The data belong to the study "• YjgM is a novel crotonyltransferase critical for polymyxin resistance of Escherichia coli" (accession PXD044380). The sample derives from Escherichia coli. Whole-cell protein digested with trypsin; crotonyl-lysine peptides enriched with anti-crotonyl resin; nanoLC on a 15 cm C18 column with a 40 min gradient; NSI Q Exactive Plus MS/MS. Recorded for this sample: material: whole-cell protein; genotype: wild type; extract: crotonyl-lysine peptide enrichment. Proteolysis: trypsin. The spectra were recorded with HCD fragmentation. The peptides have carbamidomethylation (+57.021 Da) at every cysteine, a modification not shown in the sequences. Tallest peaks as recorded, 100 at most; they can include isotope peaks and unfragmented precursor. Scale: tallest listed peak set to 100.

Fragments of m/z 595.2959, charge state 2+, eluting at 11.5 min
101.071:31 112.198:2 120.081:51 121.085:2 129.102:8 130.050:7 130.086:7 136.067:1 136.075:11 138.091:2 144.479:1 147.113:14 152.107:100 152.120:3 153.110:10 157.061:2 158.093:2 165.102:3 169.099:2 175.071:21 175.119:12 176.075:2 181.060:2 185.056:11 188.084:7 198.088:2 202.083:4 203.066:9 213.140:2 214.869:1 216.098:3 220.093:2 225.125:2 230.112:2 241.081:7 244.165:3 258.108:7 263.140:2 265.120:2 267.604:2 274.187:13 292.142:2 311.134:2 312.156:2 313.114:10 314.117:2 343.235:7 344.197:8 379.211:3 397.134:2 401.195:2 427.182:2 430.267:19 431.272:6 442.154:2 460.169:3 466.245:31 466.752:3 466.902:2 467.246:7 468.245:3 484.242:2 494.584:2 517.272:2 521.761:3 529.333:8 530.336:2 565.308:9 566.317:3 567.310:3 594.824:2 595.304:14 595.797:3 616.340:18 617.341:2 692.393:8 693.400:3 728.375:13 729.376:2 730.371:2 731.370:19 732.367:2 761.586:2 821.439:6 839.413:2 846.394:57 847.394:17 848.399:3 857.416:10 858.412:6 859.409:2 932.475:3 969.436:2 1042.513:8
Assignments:
- y(1) +R, 175.119
- y(2) +V, 274.187
- y(4) +NE, 517.272
- y(5) +V, 616.340
- y(6) +D, 731.370
- y(7) +D, 846.394
- y(8) +K[Crotonyl], 1042.513
- y(8)²⁺, 521.761
- b(2) +FK[Crotonyl], 344.197
- y(1)-NH3, 158.093
- internal K[Crotonyl]DD, 427.182
- F immonium, 120.081
- F immonium 13C, 121.085
- y(5) 13C, 617.341
- y(6) 13C, 732.367
- y(7) 13C, 847.394
- y(7) 13C2, 848.399
Proposed peptide: FK[Crotonyl]DDVNEVR 0.99
Elemental formula: C52H80N14O18; Theoretical neutral mass: 1188.5775 Da; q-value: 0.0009; Protein match: Translation initiation factor IF-2 (infB, P0A706); Taxon: Escherichia coli; Measured neutral mass: 1188.577 Da